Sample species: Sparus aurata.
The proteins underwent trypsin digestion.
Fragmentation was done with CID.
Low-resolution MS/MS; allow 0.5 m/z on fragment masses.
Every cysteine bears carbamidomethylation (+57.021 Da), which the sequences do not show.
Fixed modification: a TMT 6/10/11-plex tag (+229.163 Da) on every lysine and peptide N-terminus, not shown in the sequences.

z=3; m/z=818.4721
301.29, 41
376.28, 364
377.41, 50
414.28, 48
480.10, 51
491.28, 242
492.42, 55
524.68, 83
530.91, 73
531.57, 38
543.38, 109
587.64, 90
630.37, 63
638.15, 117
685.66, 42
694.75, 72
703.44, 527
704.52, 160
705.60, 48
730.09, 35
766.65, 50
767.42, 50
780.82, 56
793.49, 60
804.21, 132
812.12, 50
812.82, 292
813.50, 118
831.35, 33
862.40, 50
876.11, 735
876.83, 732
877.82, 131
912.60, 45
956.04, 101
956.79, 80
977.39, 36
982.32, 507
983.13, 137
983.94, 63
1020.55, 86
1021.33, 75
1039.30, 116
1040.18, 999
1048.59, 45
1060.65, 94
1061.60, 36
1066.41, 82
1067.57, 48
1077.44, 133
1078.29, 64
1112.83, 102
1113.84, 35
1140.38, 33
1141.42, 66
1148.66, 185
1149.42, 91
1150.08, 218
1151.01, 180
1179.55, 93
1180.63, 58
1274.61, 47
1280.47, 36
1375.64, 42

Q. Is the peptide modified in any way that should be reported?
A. No reportable modification.

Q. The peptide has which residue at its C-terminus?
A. K (lysine).

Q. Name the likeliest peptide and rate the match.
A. AIESYTTALTLKPDDK
Conf.: confident, 99%

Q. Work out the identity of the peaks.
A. b1 = 301.29, y1 = 376.28, y1 M+1 = 377.41, b2 = 414.28, y2 = 491.28, y2 M+1 = 492.42, b8-H2O²⁺ = 524.68, y5²⁺ = 530.91, b3 = 543.38, y6²⁺ = 587.64, b4 = 630.37, y7²⁺ or y13³⁺ = 638.15, y4 = 703.44, y4 M+1 = 704.52, y9²⁺ = 730.09, b5 = 793.49, precursor-H2O³⁺ = 812.82, b12²⁺ = 876.11, y12²⁺ = 912.60, y13²⁺ = 956.04, b14²⁺ = 982.32, y14²⁺ = 1020.55, b8-H2O = 1048.59, y5 = 1060.65, y5 M+1 = 1061.60, y15²⁺ = 1077.44, b9 = 1179.55, b9 M+1 = 1180.63

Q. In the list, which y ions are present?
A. y1, y2, y4, y5, y6, y9, y12, y13, y14 and y15.